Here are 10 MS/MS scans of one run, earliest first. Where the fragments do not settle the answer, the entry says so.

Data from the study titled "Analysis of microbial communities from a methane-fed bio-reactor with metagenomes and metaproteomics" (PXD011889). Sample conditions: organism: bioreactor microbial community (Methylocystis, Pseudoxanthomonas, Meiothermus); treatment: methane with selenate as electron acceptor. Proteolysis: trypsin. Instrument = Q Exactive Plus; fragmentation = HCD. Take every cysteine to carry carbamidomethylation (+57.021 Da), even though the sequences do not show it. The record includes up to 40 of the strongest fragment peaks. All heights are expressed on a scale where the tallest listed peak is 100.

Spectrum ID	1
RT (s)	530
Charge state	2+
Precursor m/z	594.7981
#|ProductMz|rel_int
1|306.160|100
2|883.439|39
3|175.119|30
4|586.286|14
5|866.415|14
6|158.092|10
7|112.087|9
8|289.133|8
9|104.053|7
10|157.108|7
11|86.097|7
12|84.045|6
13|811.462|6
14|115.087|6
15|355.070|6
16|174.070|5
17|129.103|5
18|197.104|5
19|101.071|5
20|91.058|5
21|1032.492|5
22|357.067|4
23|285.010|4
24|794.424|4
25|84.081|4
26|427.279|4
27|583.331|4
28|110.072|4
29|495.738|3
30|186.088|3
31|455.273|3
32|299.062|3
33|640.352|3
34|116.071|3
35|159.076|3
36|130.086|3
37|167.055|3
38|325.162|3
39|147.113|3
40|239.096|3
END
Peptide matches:
1) RGQIQGQDMR, probability 99%
PTMs: none | Monoisotopic mass: 1187.5829 Da | Measured neutral mass: 1187.582 Da
What each peak is:
imm Q-NH3 84.045
imm L/I 86.097
imm Q 101.071
imm M 104.053
imm R-NH3 112.087
y1-H2O 157.108
y1-NH3 158.092
y1 175.119
int GQ 186.088
b2-NH3 197.104
y2-NH3 289.133
y2 306.160
b3-NH3 325.162
a4 427.279
b4 455.273
b5 583.331
prec-NH3^2+ 586.286
b6 640.352
b8-NH3 866.415
b8 883.439
y9 1032.492

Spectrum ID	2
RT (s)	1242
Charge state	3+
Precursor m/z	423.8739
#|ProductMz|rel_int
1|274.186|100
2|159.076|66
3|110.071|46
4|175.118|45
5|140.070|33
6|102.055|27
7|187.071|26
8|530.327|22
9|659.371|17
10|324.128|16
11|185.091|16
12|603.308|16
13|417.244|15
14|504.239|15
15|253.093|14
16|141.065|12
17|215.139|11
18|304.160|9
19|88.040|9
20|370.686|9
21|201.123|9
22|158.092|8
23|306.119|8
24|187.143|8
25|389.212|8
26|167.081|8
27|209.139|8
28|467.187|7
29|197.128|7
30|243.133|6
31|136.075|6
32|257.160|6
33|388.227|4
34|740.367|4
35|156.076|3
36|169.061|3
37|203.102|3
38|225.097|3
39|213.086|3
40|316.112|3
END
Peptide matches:
1) ETLADHVDDVR, probability 99%
PTMs: none | Monoisotopic mass: 1268.5997 Da | Measured neutral mass: 1268.600 Da
What each peak is:
imm D 88.040
a1 102.055
imm H 110.071
y1-NH3 158.092
int AD-CO 159.076
y1 175.118
int AD 187.071
int TL-CO 187.143
int TL-H2O 197.128
a2 203.102
b2-H2O 213.086
int TL 215.139
int DH-CO 225.097
int DH 253.093
y2-NH3 257.160
y2 274.186
int ADH 324.128
y6^2+ 370.686
y3 389.212
int DHVD 467.187
y4 504.239
y5 603.308
y6 740.367

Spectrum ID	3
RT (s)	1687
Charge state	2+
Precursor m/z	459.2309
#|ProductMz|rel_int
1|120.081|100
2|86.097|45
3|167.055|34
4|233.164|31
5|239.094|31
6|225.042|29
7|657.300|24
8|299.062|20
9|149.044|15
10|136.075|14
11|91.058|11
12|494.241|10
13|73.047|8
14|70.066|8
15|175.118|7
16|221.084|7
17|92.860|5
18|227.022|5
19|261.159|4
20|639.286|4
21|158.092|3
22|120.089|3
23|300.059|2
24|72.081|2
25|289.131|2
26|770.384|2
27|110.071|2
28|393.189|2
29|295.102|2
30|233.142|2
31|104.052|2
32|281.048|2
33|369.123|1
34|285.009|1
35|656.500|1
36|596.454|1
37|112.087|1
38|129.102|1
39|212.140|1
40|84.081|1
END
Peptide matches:
1) FLYTAM(ox)R, probability 99%
PTMs: oxidation on M6 | Monoisotopic mass: 916.4477 Da | Measured neutral mass: 916.447 Da
What each peak is:
imm L/I 86.097
imm M 104.052
imm R-NH3 112.087
imm F 120.081
imm Y 136.075
y1-NH3 158.092
y1 175.118
a2 233.164
b2 261.159
y3 393.189
y4 494.241
y5-H2O 639.286
y5 657.300
y6 770.384

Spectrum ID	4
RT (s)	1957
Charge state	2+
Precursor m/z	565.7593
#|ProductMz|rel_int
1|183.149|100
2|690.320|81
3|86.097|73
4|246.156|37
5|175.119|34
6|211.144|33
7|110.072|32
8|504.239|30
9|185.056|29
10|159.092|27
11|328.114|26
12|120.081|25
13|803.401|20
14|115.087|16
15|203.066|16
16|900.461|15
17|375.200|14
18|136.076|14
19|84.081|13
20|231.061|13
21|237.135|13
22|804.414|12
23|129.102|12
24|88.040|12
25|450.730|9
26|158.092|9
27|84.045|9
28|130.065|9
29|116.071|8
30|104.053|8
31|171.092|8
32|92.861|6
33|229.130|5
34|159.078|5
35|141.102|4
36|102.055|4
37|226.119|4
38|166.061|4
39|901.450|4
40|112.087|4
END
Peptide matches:
1) DDPLWEEAR, probability 99%
PTMs: none | Monoisotopic mass: 1129.5040 Da | Measured neutral mass: 1129.504 Da
What each peak is:
imm E-H2O 84.045
imm L/I 86.097
a1 88.040
imm E 102.055
imm R-NH3 112.087
y1-NH3 158.092
imm W 159.092
y1 175.119
int PL-CO 183.149
a2 203.066
int PL 211.144
y2-NH3 229.130
b2 231.061
y2 246.156
b3 328.114
y3 375.200
y7^2+ 450.730
y4 504.239
y5 690.320
y6 803.401
y7 900.461

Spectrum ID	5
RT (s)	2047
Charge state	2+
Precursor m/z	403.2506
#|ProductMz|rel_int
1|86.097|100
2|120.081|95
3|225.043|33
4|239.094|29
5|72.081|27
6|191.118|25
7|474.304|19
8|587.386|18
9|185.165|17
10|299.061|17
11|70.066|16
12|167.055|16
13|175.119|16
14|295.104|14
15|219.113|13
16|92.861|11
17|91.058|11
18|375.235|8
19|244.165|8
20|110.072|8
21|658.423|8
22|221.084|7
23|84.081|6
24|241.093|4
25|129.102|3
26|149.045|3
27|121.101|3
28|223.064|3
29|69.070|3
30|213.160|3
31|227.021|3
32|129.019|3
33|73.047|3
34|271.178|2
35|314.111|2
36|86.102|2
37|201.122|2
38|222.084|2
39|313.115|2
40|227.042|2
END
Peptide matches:
1) FAIVSIR, probability 98%
PTMs: none | Monoisotopic mass: 804.4858 Da | Measured neutral mass: 804.487 Da
What each peak is:
imm V 72.081
imm L/I 86.097
imm F 120.081
y1 175.119
int IV-CO 185.165
a2 191.118
int SI 201.122
int IV 213.160
b2 219.113
y2-NH3 271.178
y3 375.235
y4 474.304
y5 587.386
y6 658.423

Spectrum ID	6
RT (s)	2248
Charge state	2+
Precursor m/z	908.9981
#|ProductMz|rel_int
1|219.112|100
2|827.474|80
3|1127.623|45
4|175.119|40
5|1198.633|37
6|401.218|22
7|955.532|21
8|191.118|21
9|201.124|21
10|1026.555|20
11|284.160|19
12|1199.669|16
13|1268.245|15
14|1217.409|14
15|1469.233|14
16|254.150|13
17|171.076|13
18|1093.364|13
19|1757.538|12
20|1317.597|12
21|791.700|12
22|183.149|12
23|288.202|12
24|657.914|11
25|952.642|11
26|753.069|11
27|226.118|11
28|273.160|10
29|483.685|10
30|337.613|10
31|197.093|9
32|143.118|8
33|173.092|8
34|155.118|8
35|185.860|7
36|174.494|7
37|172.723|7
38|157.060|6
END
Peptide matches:
1) FAVTSLATAQPVSGAQIR, probability 90%
PTMs: none | Monoisotopic mass: 1815.9843 Da | Measured neutral mass: 1815.982 Da
What each peak is:
int AT 173.092
y1 175.119
a2 191.118
int VT 201.124
b2 219.112
int QP 226.118
int PVS 284.160
y2 288.202
b4-H2O 401.218
y8 827.474
y9 955.532
y10 1026.555
y11 1127.623

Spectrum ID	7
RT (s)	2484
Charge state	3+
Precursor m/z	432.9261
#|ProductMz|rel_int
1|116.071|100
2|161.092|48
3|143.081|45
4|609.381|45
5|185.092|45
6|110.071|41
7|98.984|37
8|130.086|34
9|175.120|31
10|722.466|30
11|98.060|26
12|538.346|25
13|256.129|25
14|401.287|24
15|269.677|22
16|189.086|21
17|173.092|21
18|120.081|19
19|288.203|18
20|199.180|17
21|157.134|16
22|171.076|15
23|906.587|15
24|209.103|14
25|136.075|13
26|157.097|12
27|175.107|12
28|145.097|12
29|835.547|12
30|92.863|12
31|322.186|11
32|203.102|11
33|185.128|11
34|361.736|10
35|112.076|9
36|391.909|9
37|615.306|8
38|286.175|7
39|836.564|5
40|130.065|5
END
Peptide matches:
1) STTTALIAHILR, probability 50%
2) STTTALLAHLLR, probability 50%
Measured neutral mass: 1295.756 Da
What each peak is, taking the likeliest candidate:
imm H 110.071
int TA-CO 145.097
int AL-CO 157.134
a2 161.092
b2-H2O 171.076
int TA 173.092
int TT-CO 175.107
y1 175.120
int TT-H2O 185.092
int AL 185.128
b2 189.086
int TT 203.102
int AH 209.103
y4^2+ 269.677
int TAL 286.175
y2 288.203
int IAH 322.186
y6^2+ 361.736
y3 401.287
y4 538.346
y5 609.381
y6 722.466
y7 835.547
y8 906.587

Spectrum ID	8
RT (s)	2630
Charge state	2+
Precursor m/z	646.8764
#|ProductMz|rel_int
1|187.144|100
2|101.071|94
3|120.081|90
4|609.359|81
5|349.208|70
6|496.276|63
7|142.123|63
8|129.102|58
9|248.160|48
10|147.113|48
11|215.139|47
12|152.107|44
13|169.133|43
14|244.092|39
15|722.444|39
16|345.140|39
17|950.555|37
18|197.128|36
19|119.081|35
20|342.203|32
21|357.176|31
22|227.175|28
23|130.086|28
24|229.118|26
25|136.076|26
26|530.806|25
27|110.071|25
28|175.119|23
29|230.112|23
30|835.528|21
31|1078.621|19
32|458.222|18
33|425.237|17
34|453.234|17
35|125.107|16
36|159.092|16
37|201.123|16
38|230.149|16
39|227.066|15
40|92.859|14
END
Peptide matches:
1) LTQDLILFTTK, probability 99%
PTMs: none | Monoisotopic mass: 1291.7388 Da | Measured neutral mass: 1291.738 Da
What each peak is:
imm Q 101.071
imm F 120.081
y1-H2O 129.102
y1-NH3 130.086
y1 147.113
a2 187.144
b2-H2O 197.128
int DL-CO 201.123
b2 215.139
int LI 227.175
int DL 229.118
int TQ 230.112
y2-H2O 230.149
int QD 244.092
y2 248.160
int DLI 342.203
int TQD 345.140
y3 349.208
int QDL 357.176
b4 458.222
y4 496.276
y9-H2O^2+ 530.806
y5 609.359
y6 722.444
y7 835.528
y8 950.555
y9 1078.621

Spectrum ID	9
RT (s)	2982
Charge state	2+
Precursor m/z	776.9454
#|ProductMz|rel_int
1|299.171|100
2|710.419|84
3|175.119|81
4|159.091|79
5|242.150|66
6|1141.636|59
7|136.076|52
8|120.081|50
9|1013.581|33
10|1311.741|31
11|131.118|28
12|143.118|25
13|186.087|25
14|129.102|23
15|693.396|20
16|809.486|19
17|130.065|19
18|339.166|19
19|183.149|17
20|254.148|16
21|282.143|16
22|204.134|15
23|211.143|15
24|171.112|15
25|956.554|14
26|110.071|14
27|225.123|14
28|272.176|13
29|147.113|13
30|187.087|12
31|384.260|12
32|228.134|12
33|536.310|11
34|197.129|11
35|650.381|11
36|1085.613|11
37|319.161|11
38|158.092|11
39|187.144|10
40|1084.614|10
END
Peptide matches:
1) IQGIGAGFVPPILDR, probability 99%
PTMs: none | Monoisotopic mass: 1551.8773 Da | Measured neutral mass: 1551.876 Da
What each peak is:
imm F 120.081
int GI-CO 143.118
y1-NH3 158.092
int GI 171.112
y1 175.119
int PI-CO 183.149
int QG 186.087
int VP 197.129
int PI 211.143
b2-NH3 225.123
int GIG 228.134
b2 242.150
b3-NH3 282.143
b3 299.171
int PPILD 536.310
y6-NH3 693.396
y6 710.419
y7 809.486
y8 956.554
y9 1013.581
y10 1084.614
y10 isotope 1085.613
y11 1141.636
y13 1311.741

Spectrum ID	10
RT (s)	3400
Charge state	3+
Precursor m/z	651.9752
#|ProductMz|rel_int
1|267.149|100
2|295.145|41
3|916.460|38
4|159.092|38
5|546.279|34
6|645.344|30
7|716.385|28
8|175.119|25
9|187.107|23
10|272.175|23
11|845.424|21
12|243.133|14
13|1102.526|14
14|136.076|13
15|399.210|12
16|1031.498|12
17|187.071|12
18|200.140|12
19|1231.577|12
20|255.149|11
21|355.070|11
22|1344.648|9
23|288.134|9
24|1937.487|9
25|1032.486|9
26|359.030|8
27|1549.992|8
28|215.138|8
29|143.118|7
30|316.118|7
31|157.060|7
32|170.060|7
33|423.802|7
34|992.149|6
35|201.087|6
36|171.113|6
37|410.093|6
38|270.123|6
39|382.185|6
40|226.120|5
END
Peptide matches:
1) FFEWLEADAEAVFHSR, probability 99%
PTMs: none | Monoisotopic mass: 1952.9057 Da | Measured neutral mass: 1952.904 Da
What each peak is:
int AV-CO 143.118
imm W 159.092
int AV 171.113
y1 175.119
int AD 187.071
int EA 201.087
int LE-CO 215.138
int LE 243.133
a2 267.149
b2 295.145
y3-NH3 382.185
y3 399.210
y4 546.279
y5 645.344
y6 716.385
y7 845.424
y8 916.460
y9 1031.498
y10 1102.526
y11 1231.577
y12 1344.648